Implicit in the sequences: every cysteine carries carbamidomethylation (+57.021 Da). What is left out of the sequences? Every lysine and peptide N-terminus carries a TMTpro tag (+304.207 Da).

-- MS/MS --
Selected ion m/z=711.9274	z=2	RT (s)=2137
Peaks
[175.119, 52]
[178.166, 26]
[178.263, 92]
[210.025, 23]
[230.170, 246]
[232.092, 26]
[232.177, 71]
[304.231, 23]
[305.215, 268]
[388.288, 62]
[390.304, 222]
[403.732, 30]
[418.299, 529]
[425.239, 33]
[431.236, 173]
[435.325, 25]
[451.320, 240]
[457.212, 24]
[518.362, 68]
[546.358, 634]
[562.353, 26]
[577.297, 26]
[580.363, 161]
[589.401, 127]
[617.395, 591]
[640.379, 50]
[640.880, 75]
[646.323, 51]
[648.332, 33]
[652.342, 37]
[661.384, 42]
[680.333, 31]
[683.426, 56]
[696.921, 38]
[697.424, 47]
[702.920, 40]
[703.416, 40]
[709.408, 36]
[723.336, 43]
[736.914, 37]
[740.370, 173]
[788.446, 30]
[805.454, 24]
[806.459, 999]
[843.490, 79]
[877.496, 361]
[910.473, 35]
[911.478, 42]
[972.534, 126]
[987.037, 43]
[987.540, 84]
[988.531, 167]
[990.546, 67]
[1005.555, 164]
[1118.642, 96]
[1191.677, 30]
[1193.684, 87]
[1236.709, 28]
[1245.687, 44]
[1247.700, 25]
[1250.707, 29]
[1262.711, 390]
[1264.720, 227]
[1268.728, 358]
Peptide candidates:
1. LQAPEEK	99%
PTMs: only the fixed ones | Molecular formula: C51[13C]14H109N11[15N]4O19 | Calculated mass: 1421.8375 Da | Error: +1.9 ppm | Matched intensity: 62% | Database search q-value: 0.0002
Identified fragments: 305.22 whole tag, 390.30 a1, 403.73 y4²⁺, 418.30 b1, 451.32 y1, 518.36 a2, 546.36 b2, 562.35 y2-H2O, 580.36 y2, 589.40 a3, 617.40 b3, 697.42 b4-NH3, 702.92 precursor-H2O²⁺, 703.42 precursor-NH3²⁺, 709.41 y3, 788.45 y4-H2O, 806.46 y4, 843.49 b5, 877.50 y5, 972.53 b6, 987.54 y6-H2O, 988.53 y6-NH3, 1005.56 y6

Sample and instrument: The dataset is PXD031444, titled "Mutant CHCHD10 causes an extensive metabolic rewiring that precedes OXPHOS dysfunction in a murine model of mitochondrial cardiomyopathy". The sample was prepared from Mus musculus. The sample was digested using trypsin. Fragmentation was carried out by HCD, with Orbitrap Fusion Lumos as the instrument.